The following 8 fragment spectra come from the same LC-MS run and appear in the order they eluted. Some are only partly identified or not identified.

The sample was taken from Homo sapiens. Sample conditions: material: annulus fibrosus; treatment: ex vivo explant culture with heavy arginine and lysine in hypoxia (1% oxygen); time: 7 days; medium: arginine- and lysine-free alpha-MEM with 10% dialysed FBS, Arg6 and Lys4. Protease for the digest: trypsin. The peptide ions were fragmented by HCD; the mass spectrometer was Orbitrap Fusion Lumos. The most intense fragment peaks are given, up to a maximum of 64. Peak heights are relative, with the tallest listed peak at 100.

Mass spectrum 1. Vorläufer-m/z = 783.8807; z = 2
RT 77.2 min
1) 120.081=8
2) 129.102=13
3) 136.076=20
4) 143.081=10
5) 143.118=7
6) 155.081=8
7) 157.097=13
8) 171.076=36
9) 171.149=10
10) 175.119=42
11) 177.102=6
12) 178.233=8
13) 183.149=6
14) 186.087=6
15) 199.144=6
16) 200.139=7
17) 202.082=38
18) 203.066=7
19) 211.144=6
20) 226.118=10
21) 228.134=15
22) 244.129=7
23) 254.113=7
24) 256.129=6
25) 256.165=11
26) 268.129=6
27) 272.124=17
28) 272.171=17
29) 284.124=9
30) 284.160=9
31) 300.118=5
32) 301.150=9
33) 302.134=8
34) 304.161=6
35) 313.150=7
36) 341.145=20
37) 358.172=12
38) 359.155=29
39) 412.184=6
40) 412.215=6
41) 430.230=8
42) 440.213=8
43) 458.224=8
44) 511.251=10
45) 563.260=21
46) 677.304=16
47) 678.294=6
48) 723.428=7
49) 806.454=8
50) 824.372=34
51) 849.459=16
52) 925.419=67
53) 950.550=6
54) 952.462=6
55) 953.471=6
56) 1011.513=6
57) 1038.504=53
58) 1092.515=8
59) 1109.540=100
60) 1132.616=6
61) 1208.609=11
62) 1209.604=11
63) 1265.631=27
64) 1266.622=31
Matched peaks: imm. F 120.081 | int. VG-CO 129.102 | int. VG 157.097 | y1 175.119 | b2 203.066 | int. GVA 228.134 | int. VGV 256.165 | int. N[Deamidated]VG 272.124 | b3-H2O 284.124 | b3 302.134 | y2 304.161 | b4-H2O 341.145 | b4 359.155 | a5 430.230 | b5-H2O 440.213 | b5 458.224 | b6-H2O 511.251 | y4 563.260 | y5 677.304 | y6 824.372 | y7 925.419 | y8 1038.504 | y9-NH3 1092.515 | y9 1109.540 | y10 1208.609 | y10 iso1 1209.604 | y11 1265.631
Hits: {"SN[Deamidated]VGVALTFNC[Carbamidomethyl]VER": "90%"}
Molecular formula: C66H107N19O23S | Matched intensity: 61% | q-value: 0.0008 | Protein's organism: Homo sapiens

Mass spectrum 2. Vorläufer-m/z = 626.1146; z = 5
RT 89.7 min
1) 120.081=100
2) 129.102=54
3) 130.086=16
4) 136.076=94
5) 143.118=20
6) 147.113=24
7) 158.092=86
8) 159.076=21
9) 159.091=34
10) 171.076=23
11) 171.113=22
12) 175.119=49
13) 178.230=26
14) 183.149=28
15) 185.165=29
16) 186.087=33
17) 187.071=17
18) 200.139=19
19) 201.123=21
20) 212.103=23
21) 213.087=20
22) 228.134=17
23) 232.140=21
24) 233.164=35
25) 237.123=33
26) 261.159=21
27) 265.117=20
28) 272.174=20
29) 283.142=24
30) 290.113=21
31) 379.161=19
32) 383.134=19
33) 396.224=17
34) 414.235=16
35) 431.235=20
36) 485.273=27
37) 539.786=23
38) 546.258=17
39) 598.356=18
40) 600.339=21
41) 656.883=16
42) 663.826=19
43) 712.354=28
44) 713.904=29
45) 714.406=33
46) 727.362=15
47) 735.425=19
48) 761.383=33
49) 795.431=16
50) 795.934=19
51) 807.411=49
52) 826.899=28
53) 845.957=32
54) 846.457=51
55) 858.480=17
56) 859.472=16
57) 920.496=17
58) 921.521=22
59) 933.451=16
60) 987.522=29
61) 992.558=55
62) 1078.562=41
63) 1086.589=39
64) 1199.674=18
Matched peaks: y1-H2O 129.102 | y1-NH3 130.086 | y1 147.113 | b4-H2O 396.224 | b4 414.235 | b13^3 431.235 | b5 485.273 | y10^2 539.786 | b6 598.356 | b15^2 761.383 | y7 807.411 | b16^2 826.899 | y8 920.496 | y10 1078.562
Hits: {"KVADALTN[Deamidated]AVAHVDDMPN[Deamidated]ALSALSDLHAHK": "70%"}

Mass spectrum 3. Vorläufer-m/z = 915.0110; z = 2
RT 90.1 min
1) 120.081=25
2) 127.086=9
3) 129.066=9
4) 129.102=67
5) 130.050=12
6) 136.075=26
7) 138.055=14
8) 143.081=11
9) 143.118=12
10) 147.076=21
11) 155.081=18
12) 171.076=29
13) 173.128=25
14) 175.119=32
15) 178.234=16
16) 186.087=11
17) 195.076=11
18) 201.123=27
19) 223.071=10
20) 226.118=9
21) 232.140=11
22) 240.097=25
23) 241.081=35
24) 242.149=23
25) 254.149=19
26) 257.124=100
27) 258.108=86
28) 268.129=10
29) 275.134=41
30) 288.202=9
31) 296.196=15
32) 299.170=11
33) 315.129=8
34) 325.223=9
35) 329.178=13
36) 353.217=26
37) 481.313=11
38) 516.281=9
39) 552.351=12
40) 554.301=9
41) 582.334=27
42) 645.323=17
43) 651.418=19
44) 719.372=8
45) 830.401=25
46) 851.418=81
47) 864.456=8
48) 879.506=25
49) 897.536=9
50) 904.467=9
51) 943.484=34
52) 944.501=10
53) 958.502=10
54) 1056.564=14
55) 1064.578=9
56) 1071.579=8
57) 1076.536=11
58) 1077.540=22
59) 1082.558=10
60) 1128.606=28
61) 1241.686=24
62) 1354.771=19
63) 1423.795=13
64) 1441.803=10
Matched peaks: y1-H2O 129.066 | y1-NH3 130.050 | imm. Y 136.075 | a2 143.118 | y1 147.076 | int. PGV 254.149 | y2-H2O 257.124 | y2-NH3 258.108 | y2 275.134 | int. GQL 299.170 | int. EGQ 315.129 | int. PGVV 353.217 | int. PGVVY 516.281 | b6 552.351 | int. PGVVYE 645.323 | b7 651.418 | b11 1128.606 | b12 1241.686 | b13 1354.771 | b14-H2O 1423.795 | b14 1441.803
Hits: {"GLKPGVVYEGQLISIQQ": "99%"}
Molecular formula: C83H137N21O25 | Matched intensity: 39% | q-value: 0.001 | Protein's organism: Homo sapiens

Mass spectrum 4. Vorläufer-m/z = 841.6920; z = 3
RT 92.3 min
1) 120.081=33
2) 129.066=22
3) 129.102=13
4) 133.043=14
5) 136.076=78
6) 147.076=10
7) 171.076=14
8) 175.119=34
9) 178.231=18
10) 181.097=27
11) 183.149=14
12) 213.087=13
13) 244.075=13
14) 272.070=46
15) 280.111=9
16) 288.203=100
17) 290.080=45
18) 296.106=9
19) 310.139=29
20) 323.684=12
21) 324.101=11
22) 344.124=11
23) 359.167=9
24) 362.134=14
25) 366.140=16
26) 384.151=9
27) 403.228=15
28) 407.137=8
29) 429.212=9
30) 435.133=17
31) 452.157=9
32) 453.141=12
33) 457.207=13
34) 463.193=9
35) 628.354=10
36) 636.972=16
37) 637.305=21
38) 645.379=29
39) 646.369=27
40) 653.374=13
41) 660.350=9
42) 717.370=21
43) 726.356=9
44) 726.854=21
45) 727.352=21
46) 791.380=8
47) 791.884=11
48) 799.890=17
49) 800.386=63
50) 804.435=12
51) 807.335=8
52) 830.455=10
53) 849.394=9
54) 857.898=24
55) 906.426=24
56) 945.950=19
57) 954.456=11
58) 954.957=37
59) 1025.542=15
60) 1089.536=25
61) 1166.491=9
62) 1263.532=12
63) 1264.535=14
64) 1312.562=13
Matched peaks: imm. F 120.081 | imm. C(cam) 133.043 | imm. Y 136.076 | y1 175.119 | int. PD 213.087 | b2-H2O 272.070 | y2 288.203 | b2 290.080 | int. C[Carbamidomethyl]Y-CO 296.106 | int. PPD 310.139 | y5^2 323.684 | int. C[Carbamidomethyl]Y 324.101 | int. DSR 359.167 | y3 403.228 | b3-H2O 435.133 | b3 453.141 | int. PPDF 457.207 | y5-H2O 628.354 | y5 646.369 | y12^2 726.854 | y12^2 iso1 727.352 | y13-H2O^2 791.380 | y13-NH3^2 791.884 | y13^2 800.386 | y14-NH3^2 849.394 | y14^2 857.898 | y15^2 906.426 | y16-H2O^2 945.950 | y16^2 954.957
Hits: {"EC[Carbamidomethyl]YC[Carbamidomethyl]PPDFPSALYC[Carbamidomethyl]DSRN[Deamidated]LR picked at isotope +2": "90%"}
Molecular formula: C107H157N29O36S3 | Matched intensity: 61% | Protein's organism: Homo sapiens

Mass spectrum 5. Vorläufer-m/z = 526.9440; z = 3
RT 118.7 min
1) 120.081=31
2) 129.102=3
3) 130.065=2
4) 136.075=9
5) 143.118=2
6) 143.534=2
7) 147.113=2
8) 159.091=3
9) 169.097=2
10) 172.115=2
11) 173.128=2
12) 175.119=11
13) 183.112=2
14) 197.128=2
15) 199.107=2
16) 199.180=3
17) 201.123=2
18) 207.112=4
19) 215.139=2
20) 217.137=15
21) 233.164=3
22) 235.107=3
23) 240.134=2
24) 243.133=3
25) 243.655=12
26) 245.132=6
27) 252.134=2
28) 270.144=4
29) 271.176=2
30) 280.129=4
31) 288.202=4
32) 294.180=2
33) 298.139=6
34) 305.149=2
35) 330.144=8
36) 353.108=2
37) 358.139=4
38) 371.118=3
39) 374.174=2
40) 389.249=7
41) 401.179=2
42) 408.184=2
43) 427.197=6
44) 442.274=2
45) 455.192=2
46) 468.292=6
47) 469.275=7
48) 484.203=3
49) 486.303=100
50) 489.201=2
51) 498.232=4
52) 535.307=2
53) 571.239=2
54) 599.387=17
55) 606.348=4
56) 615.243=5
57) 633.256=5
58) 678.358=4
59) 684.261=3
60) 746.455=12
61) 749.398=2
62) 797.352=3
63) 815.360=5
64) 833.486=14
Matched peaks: imm. F 120.081 | int. SL-CO 173.128 | y1 175.119 | int. SL-H2O 183.112 | int. TL-H2O 197.128 | int. PT 199.107 | int. SL 201.123 | int. SF-CO 207.112 | int. TL 215.139 | a2 217.137 | int. SF 235.107 | int. IE 243.133 | y4^2 243.655 | b2 245.132 | y2-NH3 271.176 | y2 288.202 | b3 374.174 | y3 389.249 | y4-H2O 468.292 | y4-NH3 469.275 | y4 486.303 | b4 489.201 | y5 599.387 | b6-H2O 615.243 | b6 633.256 | y6 746.455 | b8-H2O 815.360 | y7 833.486
Hits: {"MIEN[Deamidated]GSLSFLPTLR": "98%"}
Molecular formula: C70H115N17O22S | Matched intensity: 71% | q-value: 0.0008 | Protein's organism: Homo sapiens

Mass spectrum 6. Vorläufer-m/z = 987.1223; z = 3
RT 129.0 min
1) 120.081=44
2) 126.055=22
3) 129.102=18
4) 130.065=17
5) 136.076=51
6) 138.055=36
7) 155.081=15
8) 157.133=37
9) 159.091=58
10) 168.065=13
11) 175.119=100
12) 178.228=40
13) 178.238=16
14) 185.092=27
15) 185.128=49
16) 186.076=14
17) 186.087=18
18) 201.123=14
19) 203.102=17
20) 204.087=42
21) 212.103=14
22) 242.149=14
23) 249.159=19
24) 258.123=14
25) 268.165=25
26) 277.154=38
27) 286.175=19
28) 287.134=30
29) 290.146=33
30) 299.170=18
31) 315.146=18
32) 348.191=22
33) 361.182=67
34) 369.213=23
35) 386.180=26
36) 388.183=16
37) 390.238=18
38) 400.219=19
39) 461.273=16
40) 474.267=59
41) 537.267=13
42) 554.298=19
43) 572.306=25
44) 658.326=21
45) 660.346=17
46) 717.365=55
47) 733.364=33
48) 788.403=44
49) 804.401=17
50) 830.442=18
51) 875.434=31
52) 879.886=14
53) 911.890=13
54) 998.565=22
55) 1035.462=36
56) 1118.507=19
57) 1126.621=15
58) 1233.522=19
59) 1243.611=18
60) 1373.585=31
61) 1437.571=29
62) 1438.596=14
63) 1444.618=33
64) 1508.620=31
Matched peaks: no assignments
Hits: unassigned

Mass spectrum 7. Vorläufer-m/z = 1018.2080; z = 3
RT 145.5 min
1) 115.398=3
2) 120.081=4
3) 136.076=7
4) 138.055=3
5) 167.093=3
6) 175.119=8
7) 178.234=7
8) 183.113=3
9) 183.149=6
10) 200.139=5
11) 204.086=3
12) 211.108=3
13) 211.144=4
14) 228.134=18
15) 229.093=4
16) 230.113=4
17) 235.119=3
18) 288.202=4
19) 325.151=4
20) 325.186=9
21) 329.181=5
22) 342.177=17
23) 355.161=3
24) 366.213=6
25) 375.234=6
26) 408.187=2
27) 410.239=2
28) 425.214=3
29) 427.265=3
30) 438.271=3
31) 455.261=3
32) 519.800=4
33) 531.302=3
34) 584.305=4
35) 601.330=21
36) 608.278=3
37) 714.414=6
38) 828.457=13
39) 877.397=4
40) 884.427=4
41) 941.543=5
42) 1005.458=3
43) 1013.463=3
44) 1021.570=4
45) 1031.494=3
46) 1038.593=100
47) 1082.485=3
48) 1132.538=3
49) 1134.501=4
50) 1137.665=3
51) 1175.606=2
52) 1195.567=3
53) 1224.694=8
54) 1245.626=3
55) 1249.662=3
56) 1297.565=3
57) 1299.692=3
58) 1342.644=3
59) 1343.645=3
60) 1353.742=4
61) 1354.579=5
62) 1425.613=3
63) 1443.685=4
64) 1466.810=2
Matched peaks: imm. F 120.081 | imm. Y 136.076 | y1 175.119 | int. PL-CO 183.149 | a2 200.139 | b2-NH3 211.108 | int. PL 211.144 | b2 228.134 | int. NN 229.093 | y2 288.202 | b3-NH3 325.151 | int. PLN 325.186 | int. NLT 329.181 | b3 342.177 | y3 375.234 | a4 427.265 | int. PLNL 438.271 | b4 455.261 | y9^2 519.800 | y5-NH3 584.305 | y5 601.330 | y6 714.414 | y7 828.457 | y8 941.543 | y9-NH3 1021.570 | y9 1038.593 | y10 1137.665 | y11 1224.694 | y22^2 1299.692 | y12 1353.742 | y13 1466.810
Hits: {"LNNLTFLYLDH[Carbamidomethyl]NALESVPLNLPESLR": "65%", "LNNLTFLYLD[Carbamidomethyl]HNALESVPLNLPESLR": "10%"}
Positional isomers that this scan does not fully resolve.

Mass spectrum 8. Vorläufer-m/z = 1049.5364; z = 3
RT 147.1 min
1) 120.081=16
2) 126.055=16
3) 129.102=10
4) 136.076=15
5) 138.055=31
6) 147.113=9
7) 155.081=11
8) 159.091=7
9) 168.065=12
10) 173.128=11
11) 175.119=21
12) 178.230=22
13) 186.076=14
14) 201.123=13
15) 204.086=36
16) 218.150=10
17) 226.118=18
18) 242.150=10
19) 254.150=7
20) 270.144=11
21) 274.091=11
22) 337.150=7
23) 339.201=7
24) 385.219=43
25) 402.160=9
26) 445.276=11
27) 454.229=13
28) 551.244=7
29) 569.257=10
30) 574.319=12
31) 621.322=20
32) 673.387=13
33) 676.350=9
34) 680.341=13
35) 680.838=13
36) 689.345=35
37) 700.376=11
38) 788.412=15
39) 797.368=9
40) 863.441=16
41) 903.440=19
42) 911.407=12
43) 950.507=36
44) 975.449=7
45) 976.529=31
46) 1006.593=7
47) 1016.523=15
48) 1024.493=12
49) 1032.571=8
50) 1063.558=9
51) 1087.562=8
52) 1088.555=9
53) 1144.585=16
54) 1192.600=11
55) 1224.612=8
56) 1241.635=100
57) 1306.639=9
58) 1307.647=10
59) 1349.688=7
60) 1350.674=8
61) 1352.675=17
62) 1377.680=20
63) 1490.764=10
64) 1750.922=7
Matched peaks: y1-H2O 129.102 | imm. Y 136.076 | y1 147.113 | int. PG 155.081 | imm. W 159.091 | a2 201.123 | y2 218.150 | int. QP 226.118 | int. LQ 242.150 | int. LQP 339.201 | b3 385.219 | int. SENA 402.160 | y4 445.276 | int. PGALD 454.229 | int. PGALDD 569.257 | y5 574.319 | y12^2 621.322 | y6 673.387 | y13-H2O^2 676.350 | b11-H2O^2 680.341 | b11-H2O^2 iso1 680.838 | b11^2 689.345 | b5 700.376 | y7 788.412 | b6 863.441 | y8 903.440 | b7 976.529 | y9 1016.523 | b8 1063.558 | y10 1087.562 | y11 1144.585 | b9 1192.600 | y12-NH3 1224.612 | y12 1241.635 | b10 1306.639 | b10 iso1 1307.647 | a11 1349.688 | y13-NH3 1352.675 | b11 1377.680 | b12 1490.764
Hits: {"DLRW[Oxidation]LYLSENALSSLQPGALDDVENLAK": "70%"}